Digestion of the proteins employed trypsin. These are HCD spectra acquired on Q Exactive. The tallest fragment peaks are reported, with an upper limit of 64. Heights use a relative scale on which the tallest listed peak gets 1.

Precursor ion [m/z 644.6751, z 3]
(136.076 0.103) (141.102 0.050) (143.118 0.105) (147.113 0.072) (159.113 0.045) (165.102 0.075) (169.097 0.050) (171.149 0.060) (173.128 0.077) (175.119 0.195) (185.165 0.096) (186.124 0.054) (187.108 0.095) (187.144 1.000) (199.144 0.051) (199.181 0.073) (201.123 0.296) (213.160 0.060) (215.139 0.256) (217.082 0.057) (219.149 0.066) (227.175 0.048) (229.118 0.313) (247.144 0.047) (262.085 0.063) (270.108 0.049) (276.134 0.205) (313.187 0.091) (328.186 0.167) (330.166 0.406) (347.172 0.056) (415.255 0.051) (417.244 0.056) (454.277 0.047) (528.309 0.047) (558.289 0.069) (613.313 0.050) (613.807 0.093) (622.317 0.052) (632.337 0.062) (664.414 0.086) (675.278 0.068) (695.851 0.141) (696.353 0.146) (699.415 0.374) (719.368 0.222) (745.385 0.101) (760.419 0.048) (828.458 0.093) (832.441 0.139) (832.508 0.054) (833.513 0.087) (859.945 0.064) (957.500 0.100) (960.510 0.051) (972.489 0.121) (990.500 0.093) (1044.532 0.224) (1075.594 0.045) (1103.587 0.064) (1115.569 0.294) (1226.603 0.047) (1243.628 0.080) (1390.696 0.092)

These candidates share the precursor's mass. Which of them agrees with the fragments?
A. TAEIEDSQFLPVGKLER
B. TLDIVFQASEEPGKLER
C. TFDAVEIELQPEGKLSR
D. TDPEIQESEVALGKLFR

Option B. b and y ions matched: 2 for A, 15 for B, 2 for C and 2 for D.

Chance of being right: 0.99
Assigned peaks:
mz,ion
175.119,y(1)
185.165,int. IV-CO
186.124,int. GK
187.144,a(2)
201.123,int. LD-CO
213.160,int. IV
215.139,b(2)
217.082,int. SE
219.149,int. VF-CO
229.118,int. LD
247.144,int. VF
276.134,int. FQ
328.186,int. DIV
330.166,b(3)
347.172,int. FQA
417.244,y(3)
528.309,y(4)-NH3
558.289,y(10)++
613.313,y(11)-H2O++
613.807,y(11)-NH3++
622.317,y(11)++
695.851,y(12)++
696.353,y(12)++ iso1
699.415,y(6)
745.385,y(13)++
828.458,y(7)
957.500,y(8)
1044.532,y(9)
1115.569,y(10)
1226.603,y(11)-NH3
1243.628,y(11)
1390.696,y(12)
Further peaks fit a co-eluting peptide: NM[Oxidation]VENAFQFPAPIHAVK/3 at m/z 643.66, with y(1) 147.113, b(2) 262.085, y(4) 454.277, y(6) 664.414, b(6) 675.278, y(8) 832.508